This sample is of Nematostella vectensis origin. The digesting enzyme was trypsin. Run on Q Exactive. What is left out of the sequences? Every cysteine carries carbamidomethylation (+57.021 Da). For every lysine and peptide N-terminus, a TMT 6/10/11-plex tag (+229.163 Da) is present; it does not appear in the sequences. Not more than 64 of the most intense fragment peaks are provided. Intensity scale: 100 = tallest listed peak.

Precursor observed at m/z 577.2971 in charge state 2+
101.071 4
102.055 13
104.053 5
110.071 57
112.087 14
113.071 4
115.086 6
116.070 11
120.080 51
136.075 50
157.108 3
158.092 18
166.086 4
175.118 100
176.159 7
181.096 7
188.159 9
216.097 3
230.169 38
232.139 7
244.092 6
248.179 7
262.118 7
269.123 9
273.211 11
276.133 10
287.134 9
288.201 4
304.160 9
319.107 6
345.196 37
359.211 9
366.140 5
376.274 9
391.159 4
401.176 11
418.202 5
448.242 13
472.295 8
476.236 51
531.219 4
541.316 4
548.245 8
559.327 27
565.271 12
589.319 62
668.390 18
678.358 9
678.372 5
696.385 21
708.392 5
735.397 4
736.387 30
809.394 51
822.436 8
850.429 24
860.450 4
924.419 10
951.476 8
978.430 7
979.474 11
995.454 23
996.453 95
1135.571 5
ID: DMIFNER
Assignment confidence: 99%
Formula: C47[13C]4H81N12[15N]O15S | Calculated monoisotopic mass: 1152.5800 Da | Backbone bonds with an ion: 6 of 6 | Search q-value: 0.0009 | Source protein: Ras-related GTP-binding protein (NEMVEDRAFT_v1g188861, A7SEE4) | Stretches of unproven order: none
Labelled peaks: Imm-E at 102.055; Imm-M at 104.053; Imm-R-NH3 at 112.087; Imm-F at 120.080; y1-H2O at 157.108; y1-NH3 at 158.092; y1 at 175.118; internal NE-CO at 216.097; intact tag at 230.169; internal NE at 244.092; internal FN at 262.118; y2-NH3 at 287.134; y2 at 304.160; b1 at 345.196; internal FNE at 391.159; y3-NH3 at 401.176; y3 at 418.202; a2 at 448.242; b2 at 476.236; y4-NH3 at 548.245; y4 at 565.271; b3 at 589.319; y5 at 678.358; a4 at 708.392; b4 at 736.387; y6 at 809.394; a5 at 822.436; b5 at 850.429; a6 at 951.476; b6 at 979.474